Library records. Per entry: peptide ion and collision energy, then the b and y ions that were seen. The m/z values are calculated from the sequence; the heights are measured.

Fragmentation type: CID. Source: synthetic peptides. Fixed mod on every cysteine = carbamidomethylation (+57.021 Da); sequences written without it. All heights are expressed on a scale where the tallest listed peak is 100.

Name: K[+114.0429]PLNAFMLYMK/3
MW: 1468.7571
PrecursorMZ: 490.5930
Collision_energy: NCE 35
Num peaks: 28
147.1128 2 y1
227.1446 2 b3^2
277.6540 6 y4^2
278.1533 6 y2
284.1661 1 b4^2
319.6847 9 b5^2
340.1979 1 b2
343.1742 26 y5^2
393.2189 65 b6^2
416.7084 37 y6^2
441.2166 34 y3
452.2270 14 y7^2
453.2820 9 b3
458.7391 55 b7^2
509.2484 1 y8^2
515.2811 28 b8^2
554.3007 66 y4
565.7905 1 y9^2
567.3250 11 b4
596.8128 7 b9^2
614.3168 4 y10^2
638.3621 37 b5
662.3331 15 b10^2
685.3412 100 y5
785.4304 12 b6
832.4096 12 y6
903.4467 1 y7
916.4709 2 b7

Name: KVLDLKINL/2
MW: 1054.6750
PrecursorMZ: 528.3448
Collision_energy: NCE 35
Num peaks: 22
228.1707 20 b2
228.6445 12 b4^2
244.1656 2 y4^2
246.1448 13 y2
300.7076 1 y5^2
341.2547 12 b3
358.2211 2 y6^2
359.2289 8 y3
405.7760 4 b7^2
414.7631 3 y7^2
456.2816 43 b4
462.7975 25 b8^2
464.2973 12 y8^2
487.3239 22 y4
569.3657 31 b5
600.4079 56 y5
697.4607 25 b6
715.4349 35 y6
810.5447 25 b7
828.5189 100 y7
924.5877 2 b8
927.5873 56 y8

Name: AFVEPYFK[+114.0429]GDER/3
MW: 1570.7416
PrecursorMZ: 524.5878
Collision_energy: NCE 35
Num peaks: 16
219.1128 10 b2
304.1616 4 y2
318.1812 3 b3
359.6776 2 y5^2
419.1885 1 y3
433.2118 3 y6^2
447.2238 3 b4
476.2100 4 y4
514.7434 1 y7^2
548.7767 1 b8^2
563.2698 32 y8^2
627.7911 16 y9^2
634.8010 1 b10^2
677.3253 100 y10^2
707.3399 1 b6
750.8595 1 y11^2

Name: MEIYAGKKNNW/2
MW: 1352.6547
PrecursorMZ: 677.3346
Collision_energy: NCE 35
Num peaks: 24
261.0904 47 b2
319.1401 4 y2
374.1744 35 b3
409.2194 6 y7^2
433.1830 3 y3
490.7511 24 y8^2
518.2682 3 b9^2
537.2377 6 b4
547.2931 100 y9^2
561.2780 16 y4
575.2897 18 b10^2
608.2748 7 b5
611.8144 17 y10^2
665.2963 2 b6
689.3729 5 y5
746.3944 50 y6
793.3913 3 b7
817.4315 54 y7
921.4863 10 b8
980.4948 49 y8
1035.5292 6 b9
1093.5789 16 y9
1149.5721 3 b10
1222.6215 2 y10

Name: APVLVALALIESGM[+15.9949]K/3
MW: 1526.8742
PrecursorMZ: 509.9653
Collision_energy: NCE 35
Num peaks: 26
147.1128 2 y1
169.0972 1 b2
219.6045 4 y4^2
268.1656 2 b3
284.1258 3 y5^2
294.1482 7 y2
340.6678 33 y6^2
351.1697 24 y3
381.2496 4 b4
397.2098 35 y7^2
432.7284 9 y8^2
438.2017 37 y4
480.3181 20 b5
489.2704 100 y9^2
524.7890 3 y10^2
551.3552 10 b6
567.2443 86 y5
574.3232 2 y11^2
630.8652 3 y12^2
664.4392 20 b7
680.3284 53 y6
735.4763 55 b8
793.4124 11 y7
848.5604 53 b9
864.4495 2 y8
961.6445 7 b10

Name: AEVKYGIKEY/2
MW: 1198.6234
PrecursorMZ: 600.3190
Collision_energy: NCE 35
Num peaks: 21
182.0812 5 y1
201.0870 18 b2
300.1554 8 b3
311.1237 5 y2
428.2504 16 b4
439.2187 28 y3
445.2607 2 b8^2
450.7449 9 y7^2
500.2791 100 y8^2
509.7820 73 b9^2
552.3028 6 y4
564.8004 6 y9^2
591.3137 62 b5
609.3243 18 y5
648.3351 5 b6
761.4192 40 b7
772.3876 72 y6
889.5142 32 b8
900.4825 28 y7
999.5510 20 y8
1018.5568 4 b9